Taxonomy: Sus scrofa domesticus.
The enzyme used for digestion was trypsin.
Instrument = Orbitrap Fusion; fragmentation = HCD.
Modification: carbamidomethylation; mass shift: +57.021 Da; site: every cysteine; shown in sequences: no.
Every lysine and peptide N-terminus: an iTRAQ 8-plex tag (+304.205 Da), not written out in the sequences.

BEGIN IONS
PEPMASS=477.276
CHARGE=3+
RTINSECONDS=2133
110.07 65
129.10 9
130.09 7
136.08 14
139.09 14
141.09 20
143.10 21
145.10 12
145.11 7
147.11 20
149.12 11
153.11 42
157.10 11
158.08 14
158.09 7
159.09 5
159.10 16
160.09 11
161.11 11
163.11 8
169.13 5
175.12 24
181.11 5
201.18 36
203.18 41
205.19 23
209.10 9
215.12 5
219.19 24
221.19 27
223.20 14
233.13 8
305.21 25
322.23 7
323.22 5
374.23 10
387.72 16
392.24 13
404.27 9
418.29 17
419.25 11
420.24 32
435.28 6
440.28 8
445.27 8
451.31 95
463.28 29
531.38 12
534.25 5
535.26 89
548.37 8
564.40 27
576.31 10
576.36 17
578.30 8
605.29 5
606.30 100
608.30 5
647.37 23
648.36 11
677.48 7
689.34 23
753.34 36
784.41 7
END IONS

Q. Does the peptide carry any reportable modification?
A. Yes, the peptide has oxidation on M4.

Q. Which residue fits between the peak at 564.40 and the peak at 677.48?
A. The gap is 113.08, which matches leucine or isoleucine (L/I), residue mass 113.08.

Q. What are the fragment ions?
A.
- y1+ +K, 451.31
- y2+ +L, 564.40
- y3+ +L, 677.48
- b1+ +D, 420.24
- b2+ +D, 535.26
- b3+ +A, 606.30
- b4+ +M[+15.9949], 753.34
- b4-CH4SO+, 689.34
- a1+, 392.24
- a3+, 578.30

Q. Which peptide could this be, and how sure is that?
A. {"DDAM[+15.9949]LLK": 0.99}

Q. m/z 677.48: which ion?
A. The annotation at m/z 677.48 is y3+, which stands for the last 3 residues (LLK), charge 1+.

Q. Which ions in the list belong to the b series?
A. b1, b2, b3 and b4.

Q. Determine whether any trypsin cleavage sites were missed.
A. No.